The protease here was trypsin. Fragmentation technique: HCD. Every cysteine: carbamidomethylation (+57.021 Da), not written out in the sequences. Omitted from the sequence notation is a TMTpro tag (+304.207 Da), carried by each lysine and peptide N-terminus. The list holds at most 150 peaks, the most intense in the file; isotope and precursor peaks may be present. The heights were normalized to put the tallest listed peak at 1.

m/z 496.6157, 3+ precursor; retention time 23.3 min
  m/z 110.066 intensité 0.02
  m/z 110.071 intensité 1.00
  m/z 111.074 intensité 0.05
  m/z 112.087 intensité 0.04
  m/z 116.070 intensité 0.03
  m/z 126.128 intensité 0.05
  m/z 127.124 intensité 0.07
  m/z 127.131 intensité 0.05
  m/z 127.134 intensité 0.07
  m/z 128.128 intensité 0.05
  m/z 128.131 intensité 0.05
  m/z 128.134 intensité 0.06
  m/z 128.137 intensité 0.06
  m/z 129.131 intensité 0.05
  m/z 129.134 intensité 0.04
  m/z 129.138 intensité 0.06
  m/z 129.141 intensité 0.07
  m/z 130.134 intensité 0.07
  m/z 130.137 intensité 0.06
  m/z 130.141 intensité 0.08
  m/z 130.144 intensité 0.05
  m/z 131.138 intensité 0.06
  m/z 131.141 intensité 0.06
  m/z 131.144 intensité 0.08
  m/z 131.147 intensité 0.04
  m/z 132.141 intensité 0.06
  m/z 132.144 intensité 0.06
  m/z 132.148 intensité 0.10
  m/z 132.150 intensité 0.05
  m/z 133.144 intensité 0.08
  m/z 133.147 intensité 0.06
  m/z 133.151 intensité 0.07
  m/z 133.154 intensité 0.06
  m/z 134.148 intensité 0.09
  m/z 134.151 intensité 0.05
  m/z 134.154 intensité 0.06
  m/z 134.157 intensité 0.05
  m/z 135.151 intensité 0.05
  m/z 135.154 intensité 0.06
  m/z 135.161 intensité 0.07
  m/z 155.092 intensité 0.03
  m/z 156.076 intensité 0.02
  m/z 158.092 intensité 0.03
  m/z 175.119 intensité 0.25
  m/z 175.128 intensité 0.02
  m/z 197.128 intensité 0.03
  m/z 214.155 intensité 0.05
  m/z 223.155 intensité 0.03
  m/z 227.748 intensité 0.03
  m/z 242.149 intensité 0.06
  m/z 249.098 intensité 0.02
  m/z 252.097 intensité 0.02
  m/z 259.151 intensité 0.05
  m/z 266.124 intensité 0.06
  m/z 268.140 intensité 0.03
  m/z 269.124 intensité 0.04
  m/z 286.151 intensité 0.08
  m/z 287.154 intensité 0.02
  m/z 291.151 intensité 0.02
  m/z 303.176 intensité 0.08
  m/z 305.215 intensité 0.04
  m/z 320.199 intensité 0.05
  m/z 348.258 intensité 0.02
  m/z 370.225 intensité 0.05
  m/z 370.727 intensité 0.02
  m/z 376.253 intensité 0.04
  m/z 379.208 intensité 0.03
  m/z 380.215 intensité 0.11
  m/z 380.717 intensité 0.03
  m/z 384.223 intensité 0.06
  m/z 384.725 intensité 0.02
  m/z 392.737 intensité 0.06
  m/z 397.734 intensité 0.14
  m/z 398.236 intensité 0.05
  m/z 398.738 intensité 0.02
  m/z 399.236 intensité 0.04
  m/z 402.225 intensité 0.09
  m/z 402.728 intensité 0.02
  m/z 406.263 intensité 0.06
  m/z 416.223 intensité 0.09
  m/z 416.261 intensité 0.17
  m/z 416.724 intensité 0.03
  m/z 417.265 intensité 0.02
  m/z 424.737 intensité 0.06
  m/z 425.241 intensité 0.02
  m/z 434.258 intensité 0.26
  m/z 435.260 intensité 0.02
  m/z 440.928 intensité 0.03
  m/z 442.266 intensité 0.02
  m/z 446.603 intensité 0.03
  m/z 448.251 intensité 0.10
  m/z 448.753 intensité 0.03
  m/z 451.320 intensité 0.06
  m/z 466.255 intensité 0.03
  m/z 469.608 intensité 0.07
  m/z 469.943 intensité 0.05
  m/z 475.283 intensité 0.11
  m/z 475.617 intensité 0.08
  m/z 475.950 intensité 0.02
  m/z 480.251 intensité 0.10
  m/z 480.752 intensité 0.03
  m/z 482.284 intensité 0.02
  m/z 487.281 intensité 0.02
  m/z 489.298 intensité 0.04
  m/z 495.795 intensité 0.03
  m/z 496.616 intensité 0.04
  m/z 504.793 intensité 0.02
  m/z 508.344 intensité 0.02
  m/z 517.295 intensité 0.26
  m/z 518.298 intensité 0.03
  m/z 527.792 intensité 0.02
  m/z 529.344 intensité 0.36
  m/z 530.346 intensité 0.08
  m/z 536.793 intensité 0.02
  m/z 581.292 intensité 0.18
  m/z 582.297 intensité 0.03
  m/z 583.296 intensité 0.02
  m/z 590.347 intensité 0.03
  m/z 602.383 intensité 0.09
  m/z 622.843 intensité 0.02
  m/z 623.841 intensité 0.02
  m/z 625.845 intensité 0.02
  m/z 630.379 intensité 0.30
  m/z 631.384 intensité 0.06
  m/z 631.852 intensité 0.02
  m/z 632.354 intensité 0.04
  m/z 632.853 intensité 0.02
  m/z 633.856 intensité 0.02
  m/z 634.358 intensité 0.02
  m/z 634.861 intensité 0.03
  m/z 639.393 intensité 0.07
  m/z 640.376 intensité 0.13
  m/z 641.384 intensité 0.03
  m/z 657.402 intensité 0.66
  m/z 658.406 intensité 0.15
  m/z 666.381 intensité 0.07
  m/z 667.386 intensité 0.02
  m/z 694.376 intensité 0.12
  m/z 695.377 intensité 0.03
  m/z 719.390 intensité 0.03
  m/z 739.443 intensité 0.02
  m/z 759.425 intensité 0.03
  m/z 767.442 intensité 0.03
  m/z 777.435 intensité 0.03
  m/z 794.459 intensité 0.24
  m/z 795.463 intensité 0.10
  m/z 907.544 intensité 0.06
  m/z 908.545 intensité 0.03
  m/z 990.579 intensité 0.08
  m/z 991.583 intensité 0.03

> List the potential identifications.
1. EM[Oxidation]LHQIIQR (confident, 99%)

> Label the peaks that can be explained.
110.071 → imm H
111.074 → imm H 13C
112.087 → imm R-NH3
126.128 → reporter ion
127.124 → reporter ion
127.131 → reporter ion
127.134 → reporter ion
128.128 → reporter ion
128.131 → reporter ion
128.134 → reporter ion
128.137 → reporter ion
129.131 → reporter ion
129.134 → reporter ion
129.138 → reporter ion
129.141 → reporter ion
130.134 → reporter ion
130.137 → reporter ion
130.141 → reporter ion
130.144 → reporter ion
131.138 → reporter ion
131.141 → reporter ion
131.144 → reporter ion
131.147 → reporter ion
132.141 → reporter ion
132.144 → reporter ion
132.148 → reporter ion
132.150 → reporter ion
133.144 → reporter ion
133.147 → reporter ion
133.151 → reporter ion
133.154 → reporter ion
134.148 → reporter ion
134.151 → reporter ion
134.154 → reporter ion
134.157 → reporter ion
135.151 → reporter ion
135.154 → reporter ion
135.161 → reporter ion
158.092 → y1-NH3
175.119 → y1
214.155 → QI-CO internal
242.149 → QI internal
266.124 → HQ internal
286.151 → y2-NH3
287.154 → y2-NH3 13C
303.176 → y2
305.215 → cleaved tag
379.208 → LHQ internal
397.734 → y6^2
398.236 → y6^2 13C
398.738 → y6^2 13C2
406.263 → a1
416.223 → b4^2
416.261 → y3
416.724 → b4^2 13C
417.265 → y3 13C
434.258 → b1
435.260 → b1 13C
475.283 → precursor-CH4SO^3
475.617 → precursor-CH4SO^3 13C
475.950 → precursor-CH4SO^3 13C2
480.251 → b5^2
480.752 → b5^2 13C
495.795 → y8-CH4SO^2
496.616 → precursor^3
517.295 → b2-CH4SO
518.298 → b2-CH4SO 13C
527.792 → y8^2
529.344 → y4
530.346 → y4 13C
536.793 → b6^2
581.292 → b2
582.297 → b2 13C
583.296 → b2 13C2
630.379 → b3-CH4SO
631.384 → b3-CH4SO 13C
640.376 → y5-NH3
641.384 → y5-NH3 13C
657.402 → y5
658.406 → y5 13C
666.381 → a3
667.386 → a3 13C
694.376 → b3
695.377 → b3 13C
777.435 → y6-NH3
794.459 → y6
795.463 → y6 13C
907.544 → y7
908.545 → y7 13C
990.579 → y8-CH4SO
991.583 → y8-CH4SO 13C

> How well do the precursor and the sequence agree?
Computed m/z 496.6156, giving +0.1 ppm error.

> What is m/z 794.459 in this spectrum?
Ion: y6. m/z: 794.459. Corresponds to the last 6 residues (HQIIQR), charge 1+.

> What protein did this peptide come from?
Tumor necrosis factor alpha-induced protein 8 (TNFAIP8, O95379), residues 137 to 145.